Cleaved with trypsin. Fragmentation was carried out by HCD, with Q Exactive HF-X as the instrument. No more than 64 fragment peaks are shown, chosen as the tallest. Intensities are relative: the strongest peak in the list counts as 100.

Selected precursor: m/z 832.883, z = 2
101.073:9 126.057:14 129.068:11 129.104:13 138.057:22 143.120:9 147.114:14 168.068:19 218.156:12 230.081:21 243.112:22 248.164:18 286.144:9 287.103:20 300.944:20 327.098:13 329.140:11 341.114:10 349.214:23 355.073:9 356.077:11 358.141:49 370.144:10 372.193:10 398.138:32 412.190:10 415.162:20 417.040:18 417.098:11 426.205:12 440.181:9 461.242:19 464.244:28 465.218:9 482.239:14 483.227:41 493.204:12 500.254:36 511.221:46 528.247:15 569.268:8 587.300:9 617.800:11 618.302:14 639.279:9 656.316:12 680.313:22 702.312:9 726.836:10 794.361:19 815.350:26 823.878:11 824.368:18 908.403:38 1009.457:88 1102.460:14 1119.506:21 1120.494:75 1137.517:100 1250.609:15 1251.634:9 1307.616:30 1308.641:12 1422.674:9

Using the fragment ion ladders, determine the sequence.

Converting the precursor at m/z 832.883 (2+) to neutral mass gives 1663.751 Da.

y ions read from the C-terminal end; the starting point is water plus a proton (19.018):
y1 147.114: +128.096 = K
y2 248.164: +101.050 = T
y3 349.214: +101.050 = T
y4 464.244: +115.030 = D
y6 680.313: +216.069 = a gap that fits D + T, or E + S (order open)
y7 794.361: +114.048 = N
y8 908.403: +114.042 = N
y9 1009.457: +101.054 = T
y10 1137.517: +128.060 = Q
y11 1250.609: +113.092 = L/I
y12 1307.616: +57.007 = G
Interval from the last y ion to the full peptide (MH+): 357.14 = a stretch that the mass alone does not identify

b-ion ladder, read starting at the N-terminus, from a single proton (1.007):
b 129.068: +128.061 = a gap that fits Q, or A + G (order open)
b 243.112: +114.044 = N
b 358.141: +115.029 = D
b 415.162: +57.021 = G
b 528.247: +113.085 = L/I
b 656.316: +128.069 = Q

The steps fix [gap 128.061]NDGLQTNN[gap 216.069]DTTK, where a mass stands for residues that they leave open. L is written for L/I.

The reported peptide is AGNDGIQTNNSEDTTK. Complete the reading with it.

128.061: AG, 128.059 by calculation
216.069: SE, 216.075 by calculation
Whole peptide: calculated 1663.729 Da, measured 1663.751.

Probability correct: 0.99
Marked peaks: y10 at 1137.517; y9 at 1009.457; y10-NH3 at 1120.494; b4 at 358.141; b6-NH3 at 511.221; y8 at 908.403; a6 at 500.254; b5-NH3 at 398.138; y12 at 1307.616; y4 at 464.244; y3 at 349.214; y6 at 680.313; b3 at 243.112; int ND at 230.081; y10-H2O at 1119.506; b5 at 415.162; int GND at 287.103; y7 at 794.361; p-NH3++ at 824.368; y2 at 248.164; b6 at 528.247; y11 at 1250.609; y1 at 147.114; y1-H2O at 129.104; b7 at 656.316; b2 at 129.068; p-H2O++ at 823.878; b4-NH3 at 341.114; int DGI at 286.144; y13 at 1422.674; a2 at 101.073; b7-NH3 at 639.279; y10++ at 569.268